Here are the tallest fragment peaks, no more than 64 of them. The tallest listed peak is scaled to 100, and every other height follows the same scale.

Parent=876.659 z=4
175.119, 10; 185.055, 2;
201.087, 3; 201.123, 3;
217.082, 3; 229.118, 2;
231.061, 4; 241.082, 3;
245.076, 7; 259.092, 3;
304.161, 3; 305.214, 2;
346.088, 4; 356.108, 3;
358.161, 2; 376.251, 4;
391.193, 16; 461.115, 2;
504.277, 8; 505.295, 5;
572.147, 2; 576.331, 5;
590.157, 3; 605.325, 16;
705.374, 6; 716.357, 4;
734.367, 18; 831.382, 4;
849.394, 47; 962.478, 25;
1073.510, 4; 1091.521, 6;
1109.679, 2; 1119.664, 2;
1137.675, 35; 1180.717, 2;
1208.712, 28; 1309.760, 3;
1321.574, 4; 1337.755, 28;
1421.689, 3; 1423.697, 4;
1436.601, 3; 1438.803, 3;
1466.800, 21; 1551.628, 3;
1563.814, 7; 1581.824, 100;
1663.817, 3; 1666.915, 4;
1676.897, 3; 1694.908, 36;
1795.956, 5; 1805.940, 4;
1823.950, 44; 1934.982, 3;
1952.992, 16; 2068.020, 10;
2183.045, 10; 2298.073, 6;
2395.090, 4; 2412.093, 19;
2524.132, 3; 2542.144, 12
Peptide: [TMTpro]-AEAEK[TMTpro]AEEDLEEDDDDELDETLSER
Est. probability: 0.99
Chemical formula: C131[13C]14H229N31[15N]4O64
Bond coverage: 24 of 24
Taxon: Rattus norvegicus
Stretches of unproven order: none
Labelled peaks:
175.119, 10 (y(1)); 185.055, 2 (?);
201.087, 3 (internal-EA); 201.123, 3 (internal-LS);
217.082, 3 (internal-SE); 229.118, 2 (internal-DL);
231.061, 4 (internal-DD); 241.082, 3 (internal-EE-H2O);
245.076, 7 (internal-ED); 259.092, 3 (internal-EE);
304.161, 3 (y(2)); 305.214, 2 (cleaved tag);
346.088, 4 (internal-DDD); 356.108, 3 (?);
358.161, 2 (internal-EDL); 376.251, 4 (b(1));
391.193, 16 (y(3)); 461.115, 2 (internal-DDDD);
504.277, 8 (y(4)); 505.295, 5 (b(2));
572.147, 2 (?); 576.331, 5 (b(3));
590.157, 3 (?); 605.325, 16 (y(5));
705.374, 6 (b(4)); 716.357, 4 (y(6)-H2O);
734.367, 18 (y(6)); 831.382, 4 (y(7)-H2O);
849.394, 47 (y(7)); 962.478, 25 (y(8));
1073.510, 4 (y(9)-H2O); 1091.521, 6 (y(9));
1109.679, 2 (a(5)); 1119.664, 2 (b(5)-H2O);
1137.675, 35 (b(5)); 1180.717, 2 (a(6));
1208.712, 28 (b(6)); 1309.760, 3 (a(7));
1321.574, 4 (y(11)); 1337.755, 28 (b(7));
1421.689, 3 (?); 1423.697, 4 (?);
1436.601, 3 (y(12)); 1438.803, 3 (a(8));
1466.800, 21 (b(8)); 1551.628, 3 (y(13));
1563.814, 7 (b(9)-H2O); 1581.824, 100 (b(9));
1663.817, 3 (?); 1666.915, 4 (a(10));
1676.897, 3 (b(10)-H2O); 1694.908, 36 (b(10));
1795.956, 5 (a(11)); 1805.940, 4 (b(11)-H2O);
1823.950, 44 (b(11)); 1934.982, 3 (b(12)-H2O);
1952.992, 16 (b(12)); 2068.020, 10 (b(13));
2183.045, 10 (b(14)); 2298.073, 6 (b(15));
2395.090, 4 (b(16)-H2O); 2412.093, 19 (?);
2524.132, 3 (b(17)-H2O); 2542.144, 12 (b(17))

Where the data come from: Derived from Rattus norvegicus. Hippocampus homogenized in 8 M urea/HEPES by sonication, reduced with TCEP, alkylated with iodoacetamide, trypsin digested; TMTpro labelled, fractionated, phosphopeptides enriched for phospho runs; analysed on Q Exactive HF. Experimental condition: material: hippocampus; time: aged (70 weeks old at start); tmt mix: ethanol gavage and water gavage rats; fraction: 22. The sample was digested using trypsin. Data acquired on Q Exactive HF.